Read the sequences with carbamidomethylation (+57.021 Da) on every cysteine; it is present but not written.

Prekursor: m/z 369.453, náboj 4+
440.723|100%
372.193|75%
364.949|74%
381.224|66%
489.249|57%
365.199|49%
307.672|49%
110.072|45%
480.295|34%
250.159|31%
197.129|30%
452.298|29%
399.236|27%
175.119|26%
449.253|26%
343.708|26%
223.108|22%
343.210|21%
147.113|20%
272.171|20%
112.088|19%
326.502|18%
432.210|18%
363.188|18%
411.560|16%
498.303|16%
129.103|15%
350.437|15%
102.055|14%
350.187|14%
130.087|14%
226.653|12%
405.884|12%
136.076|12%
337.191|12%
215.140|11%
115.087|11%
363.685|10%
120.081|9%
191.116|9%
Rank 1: EIRVPHEDRAPR (near certain, 99%)
Formula: C62H103N23O19
Bonds covered: 11 of 11
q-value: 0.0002
Annotated peaks: y1 +R (175.12), y2 +P (272.17), y3 +A (343.21), y4++ +R (250.16), y5++ +D (307.67), y6++ +E (372.19), y7++ +H (440.72), y8++ +P (489.25), y8+++ (326.50), y10+++ +RV (411.56), y11+++ +I (449.25), y11++++ (337.19), b3 +EIR (399.24), b4 +V (498.30), y6-H2O++ (363.19), y7-NH3++ (432.21), b3-H2O (381.22), b3-H2O++ (191.12), b4-H2O (480.30), a1 (102.06), a2 (215.14), p-H2O++++ (364.95), p-NH3++++ (365.20), VP internal (197.13), immonium H (110.07), immonium R-NH3 (112.09)

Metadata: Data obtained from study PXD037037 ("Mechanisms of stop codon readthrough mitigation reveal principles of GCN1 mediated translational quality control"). Species in the dataset: Caenorhabditis elegans and Homo sapiens. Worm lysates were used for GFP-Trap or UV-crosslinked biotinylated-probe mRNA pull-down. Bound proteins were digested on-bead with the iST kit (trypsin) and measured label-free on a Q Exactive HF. Digestion: trypsin. Measured on Q Exactive HF (HCD).